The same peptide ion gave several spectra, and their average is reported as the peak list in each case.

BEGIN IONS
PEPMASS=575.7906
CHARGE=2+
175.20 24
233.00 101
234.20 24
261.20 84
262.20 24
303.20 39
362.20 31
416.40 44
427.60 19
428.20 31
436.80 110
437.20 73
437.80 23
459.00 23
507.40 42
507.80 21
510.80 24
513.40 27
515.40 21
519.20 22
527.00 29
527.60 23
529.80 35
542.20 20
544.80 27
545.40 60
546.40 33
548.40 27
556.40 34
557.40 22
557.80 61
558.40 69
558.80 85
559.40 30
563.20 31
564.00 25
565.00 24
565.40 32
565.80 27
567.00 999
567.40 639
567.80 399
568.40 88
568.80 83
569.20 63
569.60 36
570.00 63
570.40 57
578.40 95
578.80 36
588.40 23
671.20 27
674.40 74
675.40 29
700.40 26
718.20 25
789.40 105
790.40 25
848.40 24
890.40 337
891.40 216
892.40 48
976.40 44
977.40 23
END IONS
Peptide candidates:
1. LFTDEELQR (0.99)
Theoretical neutral mass: 1149.5666 Da | Backbone bonds with an ion: 7 of 8 | Order taken from the database: L1-F2
Peak labels: 567.00: parent-H2O^2, 890.40: y7, 891.40: y7 M+1, 436.80: y7-H2O^2, 789.40: y6, 233.00: a2, 578.40: a5, 261.20: b2, 674.40: y5, 545.40: y4, 976.40: b8, 416.40: y3, 303.20: y2, 362.20: b3, 675.40: y5 M+1, 790.40: y6 M+1, 848.40: b7, 175.20: y1, 977.40: b8 M+1, 588.40: b5-H2O

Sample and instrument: The sample was sourced from Danio rerio. Note that fragmentation was by CID. Fragment m/z values are accurate only to about 0.5.